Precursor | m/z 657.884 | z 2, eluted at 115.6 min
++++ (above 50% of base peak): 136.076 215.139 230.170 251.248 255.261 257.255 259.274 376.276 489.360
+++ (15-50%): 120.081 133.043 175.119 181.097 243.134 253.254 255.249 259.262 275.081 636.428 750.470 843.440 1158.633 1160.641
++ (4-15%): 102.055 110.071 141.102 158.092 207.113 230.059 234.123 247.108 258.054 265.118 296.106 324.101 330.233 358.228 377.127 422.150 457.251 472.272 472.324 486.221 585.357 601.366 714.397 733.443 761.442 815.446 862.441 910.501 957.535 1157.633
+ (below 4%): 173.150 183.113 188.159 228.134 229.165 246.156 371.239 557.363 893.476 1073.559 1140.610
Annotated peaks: 175.119: y(1) | 246.156: y(2) | 472.324: y(4) | 601.366: y(5) | 957.535: y(8) | 358.228: b(1) | 472.272: b(2) | 585.357: b(3) | 714.397: b(4) | 843.440: b(5) | 158.092: y(1)-NH3 | 330.233: a(1) | 557.363: a(3) | 815.446: a(5) | 102.055: imm. E | 230.170: intact tag
Proposed sequence: (tmt)-QNLEEILAR (confidence 90%)
Protein match: PFL domain-containing protein (MGAL_10B084225, A0A8B6H7L8)
Residues: 178-186
Species: Mytilus galloprovincialis
Stretches of unproven order: none

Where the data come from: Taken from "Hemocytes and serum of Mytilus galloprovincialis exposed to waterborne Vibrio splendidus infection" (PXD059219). Taxon: Mytilus galloprovincialis. Sample conditions: run type: fraction series; material: hemocytes; tmt mix: 5 control and 5 Vibrio splendidus infected pools; fraction: high pH fraction 4. Cleaved with trypsin. Spectra were acquired on LTQ Orbitrap Elite.